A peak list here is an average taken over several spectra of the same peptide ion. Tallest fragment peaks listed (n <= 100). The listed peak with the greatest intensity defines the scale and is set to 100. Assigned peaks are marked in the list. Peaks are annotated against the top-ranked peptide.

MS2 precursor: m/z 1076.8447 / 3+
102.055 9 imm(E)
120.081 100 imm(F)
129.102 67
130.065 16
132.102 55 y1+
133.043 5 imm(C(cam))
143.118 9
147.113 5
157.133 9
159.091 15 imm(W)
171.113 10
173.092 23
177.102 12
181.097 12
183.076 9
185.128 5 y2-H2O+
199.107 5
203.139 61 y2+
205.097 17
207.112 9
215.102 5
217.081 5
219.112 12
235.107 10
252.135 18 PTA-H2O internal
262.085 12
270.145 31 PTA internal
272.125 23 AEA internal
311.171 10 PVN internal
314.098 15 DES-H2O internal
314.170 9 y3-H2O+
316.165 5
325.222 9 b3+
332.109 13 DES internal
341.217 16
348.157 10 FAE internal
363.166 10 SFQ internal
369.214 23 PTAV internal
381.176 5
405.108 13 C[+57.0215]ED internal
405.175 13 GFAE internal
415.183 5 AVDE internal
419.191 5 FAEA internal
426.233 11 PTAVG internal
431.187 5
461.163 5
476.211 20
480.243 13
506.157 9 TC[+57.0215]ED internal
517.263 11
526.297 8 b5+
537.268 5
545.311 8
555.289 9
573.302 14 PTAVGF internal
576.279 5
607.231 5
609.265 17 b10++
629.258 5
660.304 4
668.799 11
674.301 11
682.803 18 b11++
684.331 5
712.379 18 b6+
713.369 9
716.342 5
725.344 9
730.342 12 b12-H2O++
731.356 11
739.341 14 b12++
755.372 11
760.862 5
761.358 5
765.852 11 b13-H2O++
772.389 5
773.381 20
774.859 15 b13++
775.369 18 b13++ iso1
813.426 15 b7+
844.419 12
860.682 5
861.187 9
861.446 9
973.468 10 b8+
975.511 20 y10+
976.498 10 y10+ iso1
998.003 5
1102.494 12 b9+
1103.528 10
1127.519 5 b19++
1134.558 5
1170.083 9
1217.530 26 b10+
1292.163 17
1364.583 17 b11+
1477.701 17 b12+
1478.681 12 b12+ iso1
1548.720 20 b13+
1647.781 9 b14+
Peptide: KPVNSWTC[+57.0215]EDFLAVDESFQPTAVGFAEAL
Assignment confidence: 99%
Modified residues: carbamidomethylation on C8; Elemental formula: C146H214N34O47S; Monoisotopic mass: 3227.5121 Da; Matched intensity: 59%; Bond coverage: 14 of 28; Species: Escherichia coli; Order not shown by the fragments: K1-V3, N4-S5, D15-Q19, P20-E27

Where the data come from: Origin (species): Escherichia coli. The spectra were recorded with HCD fragmentation.